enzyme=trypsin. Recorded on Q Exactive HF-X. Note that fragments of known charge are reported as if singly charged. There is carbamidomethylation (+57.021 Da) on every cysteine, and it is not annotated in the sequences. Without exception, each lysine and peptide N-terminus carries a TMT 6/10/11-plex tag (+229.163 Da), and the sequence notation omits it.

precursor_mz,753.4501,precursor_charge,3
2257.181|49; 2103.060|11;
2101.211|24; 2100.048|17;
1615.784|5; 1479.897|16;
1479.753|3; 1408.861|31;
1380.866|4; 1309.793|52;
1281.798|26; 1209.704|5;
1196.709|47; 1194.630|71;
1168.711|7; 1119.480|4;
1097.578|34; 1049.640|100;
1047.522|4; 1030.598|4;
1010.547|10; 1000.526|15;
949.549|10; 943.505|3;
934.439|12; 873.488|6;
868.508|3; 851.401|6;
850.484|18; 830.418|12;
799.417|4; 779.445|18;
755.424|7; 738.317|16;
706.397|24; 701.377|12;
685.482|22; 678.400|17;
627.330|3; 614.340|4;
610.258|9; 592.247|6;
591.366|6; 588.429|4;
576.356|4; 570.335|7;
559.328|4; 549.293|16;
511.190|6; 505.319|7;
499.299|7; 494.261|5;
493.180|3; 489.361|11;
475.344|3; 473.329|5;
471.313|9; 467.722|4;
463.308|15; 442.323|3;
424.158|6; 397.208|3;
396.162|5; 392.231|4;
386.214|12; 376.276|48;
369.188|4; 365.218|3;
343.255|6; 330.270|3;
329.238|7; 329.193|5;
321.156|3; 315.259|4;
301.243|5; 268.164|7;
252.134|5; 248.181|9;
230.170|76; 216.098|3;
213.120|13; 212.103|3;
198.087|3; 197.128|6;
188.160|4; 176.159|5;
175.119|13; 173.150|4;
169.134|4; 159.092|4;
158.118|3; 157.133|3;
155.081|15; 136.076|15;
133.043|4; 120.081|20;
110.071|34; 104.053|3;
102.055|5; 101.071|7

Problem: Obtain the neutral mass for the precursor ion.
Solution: From (m/z − 1.00728) × 3 we get 2257.328 Da.

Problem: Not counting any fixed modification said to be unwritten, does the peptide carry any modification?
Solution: None to report.

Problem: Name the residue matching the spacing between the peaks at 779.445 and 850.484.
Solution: The gap equals 71.039 and corresponds to alanine (A), which has a residue mass of 71.037.

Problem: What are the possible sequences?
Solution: ISKFDFLVATSQSK
Est. probability: 99%

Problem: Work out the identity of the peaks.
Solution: immonium Q at 101.071, immonium F at 120.081, intact tag at 230.170, a1 at 315.259, b1 at 343.255, y1 at 376.276, y2 at 463.308, y3 at 591.366, y4 at 678.400, y5 at 779.445, y6 at 850.484, y7 at 949.549, b5 at 1049.640, a6 at 1168.711, b6 at 1196.709, y9 at 1209.704, a7 at 1281.798, b7 at 1309.793, a8 at 1380.866, b8 at 1408.861, b9 at 1479.897

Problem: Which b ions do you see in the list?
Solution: b1, b5, b6, b7, b8 and b9.

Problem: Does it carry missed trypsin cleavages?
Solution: 1: after K3.

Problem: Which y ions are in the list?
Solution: y1, y2, y3, y4, y5, y6, y7 and y9.